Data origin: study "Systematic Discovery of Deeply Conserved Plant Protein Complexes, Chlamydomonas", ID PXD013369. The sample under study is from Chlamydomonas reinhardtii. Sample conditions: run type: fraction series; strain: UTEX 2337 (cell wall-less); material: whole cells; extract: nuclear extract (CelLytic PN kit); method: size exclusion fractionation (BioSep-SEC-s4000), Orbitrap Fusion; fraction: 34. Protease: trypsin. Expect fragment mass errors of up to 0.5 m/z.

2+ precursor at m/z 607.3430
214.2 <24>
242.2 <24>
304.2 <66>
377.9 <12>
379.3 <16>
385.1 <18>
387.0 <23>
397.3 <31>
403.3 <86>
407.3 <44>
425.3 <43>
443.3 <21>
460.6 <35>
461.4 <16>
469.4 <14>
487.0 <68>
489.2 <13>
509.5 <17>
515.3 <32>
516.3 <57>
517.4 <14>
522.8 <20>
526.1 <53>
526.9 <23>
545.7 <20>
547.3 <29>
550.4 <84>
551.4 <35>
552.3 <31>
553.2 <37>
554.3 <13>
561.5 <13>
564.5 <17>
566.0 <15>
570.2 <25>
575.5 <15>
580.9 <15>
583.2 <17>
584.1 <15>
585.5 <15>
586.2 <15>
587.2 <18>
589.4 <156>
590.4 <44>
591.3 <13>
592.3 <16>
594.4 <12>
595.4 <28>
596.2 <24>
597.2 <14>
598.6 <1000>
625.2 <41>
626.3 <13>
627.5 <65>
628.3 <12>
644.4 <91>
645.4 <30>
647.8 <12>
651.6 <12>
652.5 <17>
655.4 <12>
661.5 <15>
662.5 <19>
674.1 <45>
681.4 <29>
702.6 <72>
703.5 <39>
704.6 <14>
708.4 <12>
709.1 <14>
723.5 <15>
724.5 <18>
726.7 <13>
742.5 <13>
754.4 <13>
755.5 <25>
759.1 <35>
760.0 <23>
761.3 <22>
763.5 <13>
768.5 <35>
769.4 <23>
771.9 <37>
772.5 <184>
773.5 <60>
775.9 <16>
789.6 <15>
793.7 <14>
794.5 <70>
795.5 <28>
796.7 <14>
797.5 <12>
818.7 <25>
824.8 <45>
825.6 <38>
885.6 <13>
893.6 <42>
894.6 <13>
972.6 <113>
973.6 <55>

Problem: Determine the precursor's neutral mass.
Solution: 1212.671 Da, the result of (m/z minus 1.00728) times 2.

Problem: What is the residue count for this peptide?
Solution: 10 residues.

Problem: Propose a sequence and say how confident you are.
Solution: QISIQQLVER
Certainty: 99%

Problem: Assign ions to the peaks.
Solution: a2 at 214.2, b2 at 242.2, y2 at 304.2, y3 at 403.3, b4-NH3 at 425.3, y7++ at 443.3, y4 at 516.3, y4 isotope at 517.4, b5-NH3 at 553.2, b5-NH3 isotope at 554.3, precursor-H2O++ at 598.6, y5 at 644.4, y5 isotope at 645.4, b6-NH3 at 681.4, y6-NH3 at 755.5, y6 at 772.5, y6 isotope at 773.5, b7-NH3 at 794.5, b7-NH3 isotope at 795.5, b8-NH3 at 893.6, b8-NH3 isotope at 894.6, y8 at 972.6, y8 isotope at 973.6

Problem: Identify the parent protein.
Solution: Queuine tRNA-ribosyltransferase catalytic subunit 1 (CHLRE_12g558400v5, A0A2K3D5N3), residues 214 to 223.

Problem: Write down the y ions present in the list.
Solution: y2, y3, y4, y5, y6, y7 and y8.